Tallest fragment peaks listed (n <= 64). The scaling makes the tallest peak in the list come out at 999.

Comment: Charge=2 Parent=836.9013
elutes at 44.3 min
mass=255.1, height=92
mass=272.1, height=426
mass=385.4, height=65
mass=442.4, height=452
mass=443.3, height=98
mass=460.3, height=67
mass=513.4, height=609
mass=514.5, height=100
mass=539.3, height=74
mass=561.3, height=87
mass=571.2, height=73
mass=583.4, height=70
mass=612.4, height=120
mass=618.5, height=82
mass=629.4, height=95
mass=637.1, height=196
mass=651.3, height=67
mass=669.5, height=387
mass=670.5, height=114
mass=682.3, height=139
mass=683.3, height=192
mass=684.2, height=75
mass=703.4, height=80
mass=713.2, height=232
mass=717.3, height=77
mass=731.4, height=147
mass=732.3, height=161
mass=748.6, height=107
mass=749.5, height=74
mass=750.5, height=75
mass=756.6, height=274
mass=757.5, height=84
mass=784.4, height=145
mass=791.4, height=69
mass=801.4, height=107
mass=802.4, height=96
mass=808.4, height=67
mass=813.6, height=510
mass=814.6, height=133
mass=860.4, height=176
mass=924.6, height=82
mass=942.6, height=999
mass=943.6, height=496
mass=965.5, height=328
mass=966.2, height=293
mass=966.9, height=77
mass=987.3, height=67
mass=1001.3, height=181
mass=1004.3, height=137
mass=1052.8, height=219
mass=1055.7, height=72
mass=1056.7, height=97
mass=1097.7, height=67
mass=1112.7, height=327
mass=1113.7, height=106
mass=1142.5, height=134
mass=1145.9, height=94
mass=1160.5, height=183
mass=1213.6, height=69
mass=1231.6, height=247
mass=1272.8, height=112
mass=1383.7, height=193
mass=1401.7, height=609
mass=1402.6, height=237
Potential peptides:
1) GVDEC[+57.0215]GIEGSGVAGIPR	99%
Mods: carbamidomethylation on C5; Molecular formula: C68H113N21O26S; Theoretical neutral mass: 1671.7886 Da; Mass error: -0.4 ppm; Matched intensity: 68%; Cleavages seen: 13 of 16; Source protein: Cathepsin B-like protease (tccb, O61066); Stretches of unproven order: V2-D3, I15-R17
Annotation:
mass=255.1, height=92 [?]
mass=272.1, height=426 [b3 or y2]
mass=385.4, height=65 [y3]
mass=442.4, height=452 [y4]
mass=443.3, height=98 [y4 13C]
mass=460.3, height=67 [?]
mass=513.4, height=609 [y5]
mass=514.5, height=100 [y5 13C]
mass=539.3, height=74 [?]
mass=561.3, height=87 [b5]
mass=571.2, height=73 [?]
mass=583.4, height=70 [?]
mass=612.4, height=120 [y6]
mass=618.5, height=82 [?]
mass=629.4, height=95 [?]
mass=637.1, height=196 [y13²⁺]
mass=651.3, height=67 [?]
mass=669.5, height=387 [y7]
mass=670.5, height=114 [y7 13C]
mass=682.3, height=139 [?]
mass=683.3, height=192 [?]
mass=684.2, height=75 [?]
mass=703.4, height=80 [a7]
mass=713.2, height=232 [?]
mass=717.3, height=77 [?]
mass=731.4, height=147 [b7]
mass=732.3, height=161 [?]
mass=748.6, height=107 [?]
mass=749.5, height=74 [?]
mass=750.5, height=75 [?]
mass=756.6, height=274 [y8]
mass=757.5, height=84 [y8 13C]
mass=784.4, height=145 [?]
mass=791.4, height=69 [?]
mass=801.4, height=107 [?]
mass=802.4, height=96 [?]
mass=808.4, height=67 [y16²⁺]
mass=813.6, height=510 [y9]
mass=814.6, height=133 [y9 13C]
mass=860.4, height=176 [b8]
mass=924.6, height=82 [y10-H2O]
mass=942.6, height=999 [y10]
mass=943.6, height=496 [y10 13C]
mass=965.5, height=328 [?]
mass=966.2, height=293 [?]
mass=966.9, height=77 [?]
mass=987.3, height=67 [?]
mass=1001.3, height=181 [?]
mass=1004.3, height=137 [?]
mass=1052.8, height=219 [?]
mass=1055.7, height=72 [y11]
mass=1056.7, height=97 [?]
mass=1097.7, height=67 [?]
mass=1112.7, height=327 [y12]
mass=1113.7, height=106 [y12 13C]
mass=1142.5, height=134 [b12-H2O]
mass=1145.9, height=94 [?]
mass=1160.5, height=183 [b12]
mass=1213.6, height=69 [b13-H2O]
mass=1231.6, height=247 [b13]
mass=1272.8, height=112 [y13]
mass=1383.7, height=193 [b15-H2O]
mass=1401.7, height=609 [y14]
mass=1402.6, height=237 [y14 13C]

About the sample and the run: The sample is from Trypanosoma cruzi Dm28c. The study looks for protein interactors of the mRNA export factors TcSub2 and TceIF4AIII in Trypanosoma cruzi, to find new parts of the trypanosome mRNA maturation and export machinery. Each bait purification is paired with a wild-type control purification. Sample conditions: strain: Dm28c; genotype: wild type. Digested with trypsin. The instrument was LTQ Orbitrap XL ETD. The fragment scans are low resolution (about ±0.5 m/z).